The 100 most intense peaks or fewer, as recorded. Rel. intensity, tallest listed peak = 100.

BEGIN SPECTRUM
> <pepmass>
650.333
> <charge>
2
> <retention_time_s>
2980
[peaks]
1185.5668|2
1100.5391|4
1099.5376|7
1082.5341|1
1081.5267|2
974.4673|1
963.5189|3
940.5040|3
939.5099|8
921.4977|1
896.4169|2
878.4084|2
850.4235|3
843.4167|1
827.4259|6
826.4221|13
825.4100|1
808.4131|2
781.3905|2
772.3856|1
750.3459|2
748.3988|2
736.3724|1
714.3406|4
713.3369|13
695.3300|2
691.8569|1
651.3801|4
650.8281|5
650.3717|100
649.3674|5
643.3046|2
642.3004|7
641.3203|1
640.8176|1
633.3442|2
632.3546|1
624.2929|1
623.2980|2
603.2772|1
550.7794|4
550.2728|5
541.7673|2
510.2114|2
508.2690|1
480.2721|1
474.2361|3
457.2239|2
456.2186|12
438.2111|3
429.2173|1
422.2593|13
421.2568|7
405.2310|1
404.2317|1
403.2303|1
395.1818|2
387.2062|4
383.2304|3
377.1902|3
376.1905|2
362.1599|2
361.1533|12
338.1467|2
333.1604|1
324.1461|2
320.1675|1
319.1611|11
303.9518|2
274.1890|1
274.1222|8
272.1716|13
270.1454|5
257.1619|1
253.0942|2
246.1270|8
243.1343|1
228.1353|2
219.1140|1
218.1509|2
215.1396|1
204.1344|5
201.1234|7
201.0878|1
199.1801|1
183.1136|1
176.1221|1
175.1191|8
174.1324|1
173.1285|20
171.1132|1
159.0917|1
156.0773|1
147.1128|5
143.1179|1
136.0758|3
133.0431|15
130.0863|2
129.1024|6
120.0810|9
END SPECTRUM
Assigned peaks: y1 +K at 147.1128, y6 at 826.4221, y7 +I at 939.5099, y8 +C[Carbamidomethyl] at 1099.5376, y8^2 at 550.2728, b2 +IS at 201.1234, b3 +C[Carbamidomethyl] at 361.1533, b4 +I at 474.2361, y1-H2O at 129.1024, y1-NH3 at 130.0863, y6-H2O at 808.4131, y7-H2O at 921.4977, y8-H2O at 1081.5267, b2-H2O at 183.1136, a2 at 173.1285, a3 at 333.1604, precursor-H2O^2 at 641.3203, imm. C(cam) at 133.0431, imm. W at 159.0917, a2+i at 174.1324, b3+i at 362.1599, y8^2+i at 550.7794, y6+i at 827.4259, y8-H2O+i at 1082.5341, y8+i at 1100.5391
Sequence: ISC[Carbamidomethyl]IDQIWHK
Confidence: high
PTMs: carbamidomethylation on C3
Molecular formula: C58H90N16O16S
Calculated monoisotopic mass: 1298.6441 Da
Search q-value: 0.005
Neutral mass: 1298.651 Da
Order not shown by the fragments: I1-S2, D5-H9

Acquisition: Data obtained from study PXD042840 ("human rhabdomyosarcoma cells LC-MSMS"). Material from Homo sapiens was analysed. Sample details: strain: RD cell line; EV-A71 strain H; material: cells; medium: DMEM with 2% FBS; treatment: EV-A71 infection + vehicle (PBS); dose: MOI 0.01; time: 24 h. Protein cleavage by trypsin. Fragmentation was carried out by HCD, with Q Exactive HF as the instrument.